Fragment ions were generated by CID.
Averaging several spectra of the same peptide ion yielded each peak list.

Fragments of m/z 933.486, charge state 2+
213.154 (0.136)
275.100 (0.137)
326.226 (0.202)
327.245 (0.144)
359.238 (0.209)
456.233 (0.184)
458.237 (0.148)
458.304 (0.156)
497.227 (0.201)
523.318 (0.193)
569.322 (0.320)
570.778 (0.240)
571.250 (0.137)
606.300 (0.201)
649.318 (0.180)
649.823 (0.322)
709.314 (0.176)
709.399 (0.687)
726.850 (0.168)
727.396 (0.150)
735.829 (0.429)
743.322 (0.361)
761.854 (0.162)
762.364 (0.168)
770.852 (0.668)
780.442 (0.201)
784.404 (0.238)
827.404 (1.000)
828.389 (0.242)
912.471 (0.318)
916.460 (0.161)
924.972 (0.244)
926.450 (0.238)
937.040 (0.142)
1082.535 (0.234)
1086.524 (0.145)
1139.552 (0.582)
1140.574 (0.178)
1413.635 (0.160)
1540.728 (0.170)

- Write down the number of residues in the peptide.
  19 residues.

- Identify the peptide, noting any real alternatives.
  IVLAGDSAGGNMAHNVAIR, very strong

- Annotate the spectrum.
  b2 213.154 | y3 359.238 | y4 458.304 | b6 569.322 | y13²⁺ 649.318 | y6 709.399 | y15-NH3²⁺ 726.850 | b8 727.396 | y16-H2O²⁺ 761.854 | y16-NH3²⁺ 762.364 | y16²⁺ 770.852 | y7 780.442 | b9 784.404 | y17²⁺ 827.404 | precursor-NH3²⁺ 924.972 | y10 1082.535 | b12 1086.524 | y11 1139.552 | y11 M+1 1140.574 | y16 1540.728

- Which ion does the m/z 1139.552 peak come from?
  The signal at m/z 1139.552 corresponds to y11, namely the last 11 residues (GGNMAHNVAIR), charge 1+.

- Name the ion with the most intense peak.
  At m/z 827.404: y17²⁺, corresponding to the last 17 residues (LAGDSAGGNMAHNVAIR), charge 2+.

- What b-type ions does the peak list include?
  b2, b6, b8, b9 and b12.

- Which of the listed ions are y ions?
  y3, y4, y6, y7, y10, y11, y13, y16 and y17.